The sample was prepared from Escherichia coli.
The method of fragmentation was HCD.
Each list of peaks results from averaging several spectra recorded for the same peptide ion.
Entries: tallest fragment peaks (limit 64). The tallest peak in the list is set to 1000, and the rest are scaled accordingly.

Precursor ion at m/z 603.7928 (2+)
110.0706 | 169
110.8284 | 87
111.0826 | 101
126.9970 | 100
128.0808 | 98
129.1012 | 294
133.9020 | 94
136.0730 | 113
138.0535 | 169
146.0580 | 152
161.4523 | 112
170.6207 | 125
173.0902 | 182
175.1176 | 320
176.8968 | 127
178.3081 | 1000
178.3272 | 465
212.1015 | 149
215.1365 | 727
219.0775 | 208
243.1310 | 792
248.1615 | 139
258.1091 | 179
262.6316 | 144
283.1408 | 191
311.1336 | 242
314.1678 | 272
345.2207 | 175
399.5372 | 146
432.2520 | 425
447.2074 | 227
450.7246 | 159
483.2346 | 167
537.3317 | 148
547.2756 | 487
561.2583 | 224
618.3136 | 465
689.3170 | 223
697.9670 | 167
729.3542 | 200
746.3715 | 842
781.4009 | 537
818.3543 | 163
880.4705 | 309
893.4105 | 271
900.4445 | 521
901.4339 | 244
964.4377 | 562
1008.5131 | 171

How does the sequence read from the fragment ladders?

The 2+ precursor ion, m/z 603.7928, has neutral mass 1205.571 Da.

y series, reading in from the C-terminus, initial value water plus a proton (19.018):
y1 175.1176: +156.0998 = R
y3 345.2207: +170.1031 = a gap that could be A + V, or G + L/I
y4 432.2520: +87.0313 = S
y5 547.2756: +115.0236 = D
y6 618.3136: +71.0380 = A
y7 746.3715: +128.0579 = Q
y8 893.4105: +147.0390 = M(+15.99)
y9 964.4377: +71.0272 = A
End of the y ladder to MH+: 242.14 = a gap that could be E + L/I, or K + N

From the N-terminus, the b series, with one proton (1.007) as its origin:
b2 243.1310: +242.1237 = a gap that could be E + L/I, or K + N
b3 314.1678: +71.0368 = A

These singly charged ions give only part of the sequence: [242.1237 Da]AM(ox)QADS[170.1031 Da]R.

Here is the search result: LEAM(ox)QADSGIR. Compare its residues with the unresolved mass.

242.1237 Da is LE, whose residues add up to 242.127.
170.1031 Da is GI, whose residues add up to 170.106.
The whole peptide comes to 1205.571 Da, against 1205.571 measured.

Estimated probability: 99%
Annotation:
m/z 175.12: y1
m/z 215.14: a2
m/z 219.08: AM(ox) internal
m/z 243.13: b2
m/z 314.17: b3
m/z 345.22: y3
m/z 432.25: y4
m/z 447.21: y8²⁺
m/z 547.28: y5
m/z 618.31: y6
m/z 746.37: y7
m/z 893.41: y8
m/z 900.44: y9-CH4SO
m/z 901.43: y9-CH4SO iso1
m/z 964.44: y9